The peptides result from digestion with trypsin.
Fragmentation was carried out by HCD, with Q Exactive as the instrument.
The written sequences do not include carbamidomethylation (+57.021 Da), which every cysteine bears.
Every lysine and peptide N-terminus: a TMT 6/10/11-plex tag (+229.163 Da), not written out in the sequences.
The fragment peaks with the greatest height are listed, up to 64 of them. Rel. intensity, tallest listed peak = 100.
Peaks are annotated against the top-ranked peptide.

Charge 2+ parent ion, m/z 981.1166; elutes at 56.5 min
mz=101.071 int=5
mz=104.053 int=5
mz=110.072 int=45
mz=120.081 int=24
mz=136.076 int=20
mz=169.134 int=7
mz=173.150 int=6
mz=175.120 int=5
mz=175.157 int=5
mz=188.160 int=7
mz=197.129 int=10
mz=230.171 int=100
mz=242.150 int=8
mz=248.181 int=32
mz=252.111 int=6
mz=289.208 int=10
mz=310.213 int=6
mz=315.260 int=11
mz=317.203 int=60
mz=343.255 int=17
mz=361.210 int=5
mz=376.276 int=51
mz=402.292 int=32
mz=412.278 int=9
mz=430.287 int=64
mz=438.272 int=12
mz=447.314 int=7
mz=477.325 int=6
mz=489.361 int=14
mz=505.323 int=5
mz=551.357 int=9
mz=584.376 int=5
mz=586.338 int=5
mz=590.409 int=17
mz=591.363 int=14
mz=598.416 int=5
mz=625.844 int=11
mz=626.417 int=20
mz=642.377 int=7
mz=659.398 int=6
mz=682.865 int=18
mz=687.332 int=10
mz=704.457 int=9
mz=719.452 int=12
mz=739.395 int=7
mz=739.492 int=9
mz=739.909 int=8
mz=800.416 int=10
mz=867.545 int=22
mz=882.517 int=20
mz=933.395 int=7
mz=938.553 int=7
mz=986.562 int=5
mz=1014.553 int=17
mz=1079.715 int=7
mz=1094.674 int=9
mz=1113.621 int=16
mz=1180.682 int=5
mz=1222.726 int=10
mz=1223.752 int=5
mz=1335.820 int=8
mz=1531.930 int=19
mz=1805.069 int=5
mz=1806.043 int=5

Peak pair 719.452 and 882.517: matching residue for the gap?
Peak-to-peak difference 163.065; matches tyrosine (Y), residue mass 163.063.

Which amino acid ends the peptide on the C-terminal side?
K, lysine.

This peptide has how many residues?
13 amino acid residues.

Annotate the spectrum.
376.276 = y1+ +K, 489.361 = y2+ +L, 590.409 = y3+ +T, 719.452 = y4+ +E, 882.517 = y5+ +Y, 1094.674 = y7+ +IV, 1222.726 = y8+ +Q, 1335.820 = y9+ +I, 1531.930 = y11+ +PV, 317.203 = b1+ +S, 430.287 = b2+ +I, 739.492 = b5+ +PVI, 867.545 = b6+ +Q, 1079.715 = b8+ +IV, 659.398 = y9-H2O++, 412.278 = b2-H2O+, 289.208 = a1+, 402.292 = a2+, 169.134 = int. PV-CO, 197.129 = int. PV, 242.150 = int. IQ, 310.213 = int. IPV, 438.272 = int. PVIQ, 551.357 = int. PVIQI, 101.071 = immonium Q, 136.076 = immonium Y, 230.171 = tag ion

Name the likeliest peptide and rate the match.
{"SIPVIQIVYETLK": "fairly confident"}

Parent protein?
ATP-dependent RNA helicase DDX1 (DDX1, Q92499), residues 57 to 69.

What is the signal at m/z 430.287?
The peak at m/z 430.287 is the ion b2+, which here means the first 2 residues (SI), charge 1+.

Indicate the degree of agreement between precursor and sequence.
Calculation gives m/z 981.1080, hence an error of +8.8 ppm.